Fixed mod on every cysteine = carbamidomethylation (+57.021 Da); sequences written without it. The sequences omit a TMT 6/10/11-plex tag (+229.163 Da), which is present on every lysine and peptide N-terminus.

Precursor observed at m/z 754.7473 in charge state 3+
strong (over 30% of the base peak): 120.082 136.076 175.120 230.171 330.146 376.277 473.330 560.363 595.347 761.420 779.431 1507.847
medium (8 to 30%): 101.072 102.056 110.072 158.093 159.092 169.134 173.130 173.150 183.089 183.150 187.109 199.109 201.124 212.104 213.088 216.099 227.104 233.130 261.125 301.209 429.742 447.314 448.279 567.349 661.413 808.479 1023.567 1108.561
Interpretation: AFFPSPYSLSQFTSPK, 0.99
Calculated monoisotopic mass: 2261.2138 Da
Backbone bonds with an ion: 10 of 15
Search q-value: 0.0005
Observed mass: 2261.220 Da
Order not fixed by the main ion series: P4-S5, P6-L9, S10-Q11
Labelled peaks:
101.072 immonium Q
120.082 immonium F
136.076 immonium Y
173.130 int. SL-CO
201.124 int. SL
216.099 int. SQ
230.171 cleaved tag
233.130 int. PY-CO
261.125 int. PY
301.209 b1
376.277 y1
448.279 b2
473.330 y2
560.363 y3
567.349 a3
595.347 b3
661.413 y4
761.420 b5-H2O
779.431 b5
808.479 y5
1023.567 y7
1108.561 b8-H2O

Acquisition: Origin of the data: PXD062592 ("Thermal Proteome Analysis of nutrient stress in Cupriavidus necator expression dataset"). The sample was obtained from Cupriavidus necator H16. Conditions of this sample: strain: H16; material: cells. Digestion: trypsin. Instrument for these spectra: Q Exactive. Processing: isotope clusters collapsed and converted to charge 1; other peaks left as measured.